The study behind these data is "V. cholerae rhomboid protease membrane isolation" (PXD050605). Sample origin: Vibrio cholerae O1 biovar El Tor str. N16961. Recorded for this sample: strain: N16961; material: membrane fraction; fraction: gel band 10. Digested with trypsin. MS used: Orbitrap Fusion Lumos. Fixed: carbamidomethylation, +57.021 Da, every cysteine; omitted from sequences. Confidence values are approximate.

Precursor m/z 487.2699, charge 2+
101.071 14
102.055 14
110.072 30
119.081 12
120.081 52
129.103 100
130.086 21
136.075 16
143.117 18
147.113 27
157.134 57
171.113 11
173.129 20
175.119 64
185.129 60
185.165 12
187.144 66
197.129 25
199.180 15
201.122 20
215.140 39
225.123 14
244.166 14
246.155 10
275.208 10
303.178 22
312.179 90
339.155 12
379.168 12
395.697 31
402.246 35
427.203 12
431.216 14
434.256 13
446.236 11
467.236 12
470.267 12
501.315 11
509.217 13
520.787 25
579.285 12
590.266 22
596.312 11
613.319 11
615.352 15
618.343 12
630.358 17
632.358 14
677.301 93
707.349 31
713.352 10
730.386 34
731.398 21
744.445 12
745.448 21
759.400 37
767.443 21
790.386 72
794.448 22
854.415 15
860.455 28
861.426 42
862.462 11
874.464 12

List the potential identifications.
ITEAIAEAR
Probability correct: 0.99

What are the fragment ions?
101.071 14 n/a
102.055 14 imm E
110.072 30 n/a
119.081 12 n/a
120.081 52 n/a
129.103 100 n/a
130.086 21 n/a
136.075 16 n/a
143.117 18 n/a
147.113 27 n/a
157.134 57 n/a
171.113 11 n/a
173.129 20 n/a
175.119 64 y1
185.129 60 n/a
185.165 12 n/a
187.144 66 a2
197.129 25 b2-H2O
199.180 15 n/a
201.122 20 n/a
215.140 39 b2
225.123 14 n/a
244.166 14 n/a
246.155 10 y2
275.208 10 n/a
303.178 22 n/a
312.179 90 n/a
339.155 12 n/a
379.168 12 n/a
395.697 31 n/a
402.246 35 n/a
427.203 12 n/a
431.216 14 n/a
434.256 13 n/a
446.236 11 y4
467.236 12 n/a
470.267 12 n/a
501.315 11 n/a
509.217 13 n/a
520.787 25 n/a
579.285 12 n/a
590.266 22 n/a
596.312 11 n/a
613.319 11 n/a
615.352 15 n/a
618.343 12 n/a
630.358 17 y6
632.358 14 n/a
677.301 93 n/a
707.349 31 n/a
713.352 10 n/a
730.386 34 n/a
731.398 21 n/a
744.445 12 n/a
745.448 21 n/a
759.400 37 y7
767.443 21 n/a
790.386 72 n/a
794.448 22 n/a
854.415 15 n/a
860.455 28 y8
861.426 42 n/a
862.462 11 n/a
874.464 12 n/a

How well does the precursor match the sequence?
m/z calculated: 487.2693. Resulting error: +1.3 ppm.

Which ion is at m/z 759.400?
At m/z 759.400: y7, corresponding to the last 7 residues (EAIAEAR), charge 1+.

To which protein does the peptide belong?
Transcription elongation factor GreA (greA, Q9KU89), residues 28 to 36.